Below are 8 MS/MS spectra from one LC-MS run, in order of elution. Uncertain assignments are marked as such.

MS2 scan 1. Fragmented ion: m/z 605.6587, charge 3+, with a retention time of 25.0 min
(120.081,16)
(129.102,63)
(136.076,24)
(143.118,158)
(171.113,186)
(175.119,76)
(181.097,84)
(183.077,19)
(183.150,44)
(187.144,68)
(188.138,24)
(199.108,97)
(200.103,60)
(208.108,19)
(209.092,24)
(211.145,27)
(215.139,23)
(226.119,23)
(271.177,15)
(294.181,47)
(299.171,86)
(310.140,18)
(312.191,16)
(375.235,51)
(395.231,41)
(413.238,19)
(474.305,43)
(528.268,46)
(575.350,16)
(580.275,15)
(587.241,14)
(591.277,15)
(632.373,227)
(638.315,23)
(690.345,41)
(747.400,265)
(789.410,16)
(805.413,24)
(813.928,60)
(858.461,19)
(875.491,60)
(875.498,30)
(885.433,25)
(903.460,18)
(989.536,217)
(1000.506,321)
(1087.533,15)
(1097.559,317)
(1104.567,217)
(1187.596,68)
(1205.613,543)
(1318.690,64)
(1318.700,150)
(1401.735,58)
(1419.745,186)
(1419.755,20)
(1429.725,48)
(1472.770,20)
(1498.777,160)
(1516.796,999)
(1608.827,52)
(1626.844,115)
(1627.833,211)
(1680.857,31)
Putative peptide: VAQPTITDNKDGTVTVR
Confidence: 0.99
Runners-up: nothing close
Annotation: 143.118 a2, 171.113 b2, 175.119 y1, 181.097 PT-H2O internal, 187.144 TI-CO internal, 199.108 PT internal, 200.103 AQ internal, 215.139 TI internal, 226.119 QP internal, 271.177 a3, 294.181 PTI-H2O internal, 299.171 b3, 312.191 PTI internal, 375.235 y3, 413.238 PTIT internal, 474.305 y4, 528.268 PTITD internal, 575.350 y5, 632.373 y6, 747.400 y7, 813.928 y15-H2O++, 875.491 y8, 989.536 y9, 1087.533 y10-NH3, 1104.567 y10, 1187.596 y11-H2O, 1205.613 y11, 1318.700 y12, 1401.735 y13-H2O, 1419.745 y13, 1498.777 y14-H2O, 1516.796 y14, 1626.844 y15-H2O, 1627.833 y15-NH3
Further peaks fit a co-eluting peptide: LPPNVVEESAR (2+, m/z 605.83): 211.145 b2, 591.277 y5, 690.345 y6, 789.410 y7, 1000.506 y9, 1097.559 y10

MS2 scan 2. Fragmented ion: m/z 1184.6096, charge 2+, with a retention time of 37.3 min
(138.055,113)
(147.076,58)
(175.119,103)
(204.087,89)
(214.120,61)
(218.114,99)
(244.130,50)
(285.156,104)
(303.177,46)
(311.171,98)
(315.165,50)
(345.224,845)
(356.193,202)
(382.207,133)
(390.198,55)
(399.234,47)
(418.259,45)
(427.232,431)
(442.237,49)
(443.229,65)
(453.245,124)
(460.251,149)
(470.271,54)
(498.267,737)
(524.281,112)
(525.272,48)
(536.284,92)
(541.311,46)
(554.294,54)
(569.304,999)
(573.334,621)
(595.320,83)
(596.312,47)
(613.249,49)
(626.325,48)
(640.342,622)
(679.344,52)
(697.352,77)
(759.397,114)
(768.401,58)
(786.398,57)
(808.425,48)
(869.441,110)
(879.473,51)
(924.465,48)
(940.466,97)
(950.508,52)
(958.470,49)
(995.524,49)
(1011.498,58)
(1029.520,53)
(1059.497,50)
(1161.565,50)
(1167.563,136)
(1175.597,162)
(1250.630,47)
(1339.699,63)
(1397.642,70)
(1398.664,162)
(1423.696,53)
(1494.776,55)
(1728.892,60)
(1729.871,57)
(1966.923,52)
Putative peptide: AAAAAAAAAPAAAATAPTTAATTAATAAQ
Confidence: 0.99
Runners-up: nothing close
Annotation: 147.076 y1, 214.120 b3, 218.114 y2, 244.130 AAT internal, 285.156 b4, 311.171 AAAP internal, 315.165 AAAT internal, 356.193 b5, 382.207 PAAAA internal, 390.198 y4, 399.234 a6, 427.232 b6, 443.229 y5-H2O, 470.271 a7, 498.267 b7, 541.311 a8, 569.304 b8, 640.342 b9, 808.425 b11, 879.473 b12, 950.508 b13, 1175.597 y13, 1728.892 y20

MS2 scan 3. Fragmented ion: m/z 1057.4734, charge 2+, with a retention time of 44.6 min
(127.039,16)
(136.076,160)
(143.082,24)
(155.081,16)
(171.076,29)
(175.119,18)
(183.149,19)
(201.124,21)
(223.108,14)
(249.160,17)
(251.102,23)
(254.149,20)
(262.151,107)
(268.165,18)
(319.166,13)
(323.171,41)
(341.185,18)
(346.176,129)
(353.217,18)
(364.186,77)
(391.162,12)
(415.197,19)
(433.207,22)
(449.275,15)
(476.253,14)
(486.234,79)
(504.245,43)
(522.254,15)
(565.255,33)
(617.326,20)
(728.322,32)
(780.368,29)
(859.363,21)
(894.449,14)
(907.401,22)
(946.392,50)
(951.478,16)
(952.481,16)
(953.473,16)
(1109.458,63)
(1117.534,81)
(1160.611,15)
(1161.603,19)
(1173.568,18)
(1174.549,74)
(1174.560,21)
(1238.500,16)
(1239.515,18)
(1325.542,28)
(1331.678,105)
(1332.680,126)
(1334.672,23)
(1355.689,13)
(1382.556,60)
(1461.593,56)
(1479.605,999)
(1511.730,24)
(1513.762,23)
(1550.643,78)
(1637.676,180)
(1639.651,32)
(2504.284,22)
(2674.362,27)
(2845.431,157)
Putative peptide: LSYLSAPGSEYSMYSTDSR
Confidence: 0.99
Runners-up: nothing close
Annotation: 136.076 Imm-Y, 155.081 PG internal, 175.119 y1, 201.124 b2, 223.108 SY-CO internal, 251.102 SY internal, 262.151 y2, 346.176 b3-H2O, 364.186 b3, 565.255 y5, 617.326 b6-H2O, 728.322 y6, 859.363 y7, 946.392 y8, 1109.458 y9, 1238.500 y10, 1325.542 y11, 1382.556 y12, 1461.593 y13-H2O, 1479.605 y13, 1550.643 y14, 1637.676 y15

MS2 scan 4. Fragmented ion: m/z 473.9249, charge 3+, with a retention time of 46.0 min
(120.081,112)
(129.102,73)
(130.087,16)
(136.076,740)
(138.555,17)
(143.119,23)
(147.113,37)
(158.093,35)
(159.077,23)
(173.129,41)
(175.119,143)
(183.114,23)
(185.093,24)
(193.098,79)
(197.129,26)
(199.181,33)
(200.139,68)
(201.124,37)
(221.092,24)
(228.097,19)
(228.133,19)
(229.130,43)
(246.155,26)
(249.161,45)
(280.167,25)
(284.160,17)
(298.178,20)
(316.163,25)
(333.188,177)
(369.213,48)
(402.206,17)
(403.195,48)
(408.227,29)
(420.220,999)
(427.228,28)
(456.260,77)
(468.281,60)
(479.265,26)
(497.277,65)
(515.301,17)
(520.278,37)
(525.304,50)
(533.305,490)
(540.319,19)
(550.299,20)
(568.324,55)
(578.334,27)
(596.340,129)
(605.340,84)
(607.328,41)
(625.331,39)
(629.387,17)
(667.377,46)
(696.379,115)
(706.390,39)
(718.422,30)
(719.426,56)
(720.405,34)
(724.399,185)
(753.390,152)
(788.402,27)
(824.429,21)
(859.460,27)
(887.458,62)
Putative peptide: VPSLAGAAGYISSAR
Confidence: 0.99
Runners-up: nothing close
Annotation: 136.076 Imm-Y, 158.093 y1-NH3, 159.077 SA internal, 173.129 SL-CO internal, 175.119 y1, 183.114 SL-H2O internal, 185.093 PS internal, 193.098 GY-CO internal, 197.129 b2, 201.124 SL internal, 221.092 GY internal, 229.130 y2-NH3, 246.155 y2, 280.167 PSL-H2O internal, 284.160 b3, 298.178 PSL internal, 316.163 y3-NH3, 333.188 y3, 369.213 PSLA internal, 402.206 y4-H2O, 403.195 y4-NH3, 420.220 y4, 468.281 b5, 525.304 b6, 533.305 y5, 578.334 b7-H2O, 596.340 b7, 667.377 b8, 706.390 b9-H2O, 724.399 b9, 753.390 y7, 824.429 y8, 887.458 b10

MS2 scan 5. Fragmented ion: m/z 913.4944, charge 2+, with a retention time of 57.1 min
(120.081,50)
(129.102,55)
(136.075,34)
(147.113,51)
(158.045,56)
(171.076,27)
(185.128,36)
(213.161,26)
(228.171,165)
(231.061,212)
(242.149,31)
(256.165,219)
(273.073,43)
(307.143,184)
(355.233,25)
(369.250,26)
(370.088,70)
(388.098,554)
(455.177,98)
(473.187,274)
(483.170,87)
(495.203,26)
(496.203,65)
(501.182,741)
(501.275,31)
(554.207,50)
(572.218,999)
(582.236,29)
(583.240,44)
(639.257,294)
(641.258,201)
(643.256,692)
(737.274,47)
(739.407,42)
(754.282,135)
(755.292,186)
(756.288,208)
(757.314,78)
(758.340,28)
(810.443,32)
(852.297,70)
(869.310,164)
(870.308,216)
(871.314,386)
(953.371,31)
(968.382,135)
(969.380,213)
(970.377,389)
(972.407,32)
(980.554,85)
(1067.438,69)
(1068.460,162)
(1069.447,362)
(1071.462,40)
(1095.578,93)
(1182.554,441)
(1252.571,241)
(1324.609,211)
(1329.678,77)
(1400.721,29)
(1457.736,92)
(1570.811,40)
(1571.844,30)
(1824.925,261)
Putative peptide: IAANIYNKQSFTQSLK
Confidence: 0.30
Runners-up: IAAINYNKQSFTQSLK, 0.15; RPPGFDRVRNAEIGNK, 0.15
Annotation (best match): 120.081 Imm-F, 129.102 y1-H2O, 136.075 Imm-Y, 147.113 y1, 185.128 b2, 228.171 a3, 256.165 b3, 1570.811 y13

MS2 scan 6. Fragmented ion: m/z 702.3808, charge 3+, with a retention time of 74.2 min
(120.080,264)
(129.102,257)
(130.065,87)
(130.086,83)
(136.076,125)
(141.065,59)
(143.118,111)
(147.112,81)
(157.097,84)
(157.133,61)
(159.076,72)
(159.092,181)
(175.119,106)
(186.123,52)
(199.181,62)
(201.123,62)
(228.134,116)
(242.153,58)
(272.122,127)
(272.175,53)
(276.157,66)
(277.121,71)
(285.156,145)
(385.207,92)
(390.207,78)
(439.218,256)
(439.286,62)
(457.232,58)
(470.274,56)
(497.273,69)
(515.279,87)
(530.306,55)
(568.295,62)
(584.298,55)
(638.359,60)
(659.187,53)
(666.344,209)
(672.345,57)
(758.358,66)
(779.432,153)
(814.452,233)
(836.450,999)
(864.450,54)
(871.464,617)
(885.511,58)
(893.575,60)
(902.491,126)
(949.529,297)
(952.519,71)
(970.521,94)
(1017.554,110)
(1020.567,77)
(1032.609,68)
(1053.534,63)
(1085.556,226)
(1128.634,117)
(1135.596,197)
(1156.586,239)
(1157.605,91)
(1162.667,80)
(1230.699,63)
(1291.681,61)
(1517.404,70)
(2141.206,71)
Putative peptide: KGTDLWLGVDALGLNIYEK
Confidence: 0.99
Runners-up: nothing close
Annotation: 129.102 y1-H2O, 130.086 y1-NH3, 136.076 Imm-Y, 141.065 GT-H2O internal, 147.112 y1, 157.097 GV internal, 159.076 GT internal, 159.092 Imm-W, 186.123 b2, 228.134 LN internal, 272.122 GVD internal, 276.157 y2, 285.156 GLN internal, 385.207 LGVD internal, 439.218 y3, 470.274 LWLG internal, 497.273 b5-H2O, 515.279 b5, 568.295 y10++, 666.344 y5, 779.432 y6, 814.452 b7, 836.450 y7, 871.464 b8, 949.529 y8, 952.519 b9-H2O, 970.521 b9, 1020.567 y9, 1085.556 b10, 1135.596 y10, 1156.586 b11, 1291.681 y12

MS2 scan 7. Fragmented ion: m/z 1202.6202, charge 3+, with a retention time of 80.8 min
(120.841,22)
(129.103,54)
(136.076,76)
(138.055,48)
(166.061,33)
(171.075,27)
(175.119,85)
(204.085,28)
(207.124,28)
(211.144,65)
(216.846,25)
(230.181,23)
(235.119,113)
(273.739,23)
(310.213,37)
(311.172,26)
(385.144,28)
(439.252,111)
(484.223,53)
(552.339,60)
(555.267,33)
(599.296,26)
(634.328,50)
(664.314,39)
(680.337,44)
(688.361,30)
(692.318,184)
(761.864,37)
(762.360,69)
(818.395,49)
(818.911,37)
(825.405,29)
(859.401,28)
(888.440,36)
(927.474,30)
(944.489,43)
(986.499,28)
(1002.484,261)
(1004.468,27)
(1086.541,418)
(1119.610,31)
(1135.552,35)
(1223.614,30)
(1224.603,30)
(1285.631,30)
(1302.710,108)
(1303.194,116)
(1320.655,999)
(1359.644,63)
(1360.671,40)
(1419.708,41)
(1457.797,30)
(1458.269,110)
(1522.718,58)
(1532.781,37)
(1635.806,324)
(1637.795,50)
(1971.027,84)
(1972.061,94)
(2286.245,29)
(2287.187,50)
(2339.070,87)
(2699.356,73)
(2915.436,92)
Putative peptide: (pyro)-QC(cam)IVAHPVNPPYYIPLVELVPHPETAPTTVDR
Confidence: 0.90
Runners-up: nothing close
Annotation: 136.076 Imm-Y, 175.119 y1, 207.124 HP-CO internal, 211.144 IP internal, 235.119 HP internal, 310.213 PLV internal, 311.172 PVN internal, 439.252 PLVE internal, 484.223 b4, 552.339 PLVEL internal, 555.267 b5, 634.328 PPYYI internal, 680.337 b12++, 688.361 y6, 692.318 b6, 761.864 b13++, 818.395 b14++, 888.440 b8, 1002.484 b9, 1086.541 y10, 1223.614 y11, 1302.710 y23++, 1320.655 y12, 1359.644 b12, 1419.708 y13, 1457.797 y26++, 1522.718 b13, 1532.781 y14, 1635.806 b14, 1971.027 y18

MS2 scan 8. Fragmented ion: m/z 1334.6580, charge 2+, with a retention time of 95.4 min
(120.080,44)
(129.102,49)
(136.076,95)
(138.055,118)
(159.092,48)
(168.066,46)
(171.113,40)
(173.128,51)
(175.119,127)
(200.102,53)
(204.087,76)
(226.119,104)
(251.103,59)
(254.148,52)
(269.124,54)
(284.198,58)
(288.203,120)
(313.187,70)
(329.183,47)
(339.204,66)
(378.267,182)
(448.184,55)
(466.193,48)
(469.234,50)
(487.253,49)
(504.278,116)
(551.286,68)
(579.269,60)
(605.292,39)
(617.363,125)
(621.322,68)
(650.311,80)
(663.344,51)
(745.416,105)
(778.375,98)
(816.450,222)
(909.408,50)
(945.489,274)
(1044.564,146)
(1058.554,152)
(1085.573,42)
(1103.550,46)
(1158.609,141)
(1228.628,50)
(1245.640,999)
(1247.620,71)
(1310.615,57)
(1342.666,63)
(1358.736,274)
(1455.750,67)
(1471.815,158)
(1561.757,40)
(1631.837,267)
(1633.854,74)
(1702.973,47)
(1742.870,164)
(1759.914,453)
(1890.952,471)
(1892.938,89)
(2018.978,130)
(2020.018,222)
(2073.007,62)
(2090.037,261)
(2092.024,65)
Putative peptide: YSSQLAQMQC(cam)LISNVEAQLSEIR
Confidence: 0.99
Runners-up: nothing close
Annotation: 136.076 Imm-Y, 175.119 y1, 200.102 AQ internal, 251.103 b2, 288.203 y2, 313.187 QLA internal, 329.183 SQL internal, 448.184 b4-H2O, 466.193 b4, 487.253 y4-NH3, 504.278 y4, 551.286 a5, 579.269 b5, 617.363 y5, 650.311 b6, 745.416 y6, 778.375 b7, 816.450 y7, 909.408 b8, 945.489 y8, 1044.564 y9, 1158.609 y10, 1228.628 y11-NH3, 1245.640 y11, 1358.736 y12, 1471.815 y13, 1631.837 y14, 1742.870 y15-NH3, 1759.914 y15, 1890.952 y16, 2018.978 y17, 2073.007 y18-NH3, 2090.037 y18

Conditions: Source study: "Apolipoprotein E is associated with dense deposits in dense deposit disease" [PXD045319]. Organism: Homo sapiens. The study compares the glomerular proteome of two forms of C3 glomerulopathy, dense deposit disease and C3 glomerulonephritis, to explain why deposits appear dense only in dense deposit disease. Glomeruli were laser-microdissected from kidney biopsies of patient cases and controls and analysed by label-free LC-MS/MS. Recorded for this sample: material: laser-microdissected glomeruli (FFPE kidney biopsy). Digested with trypsin.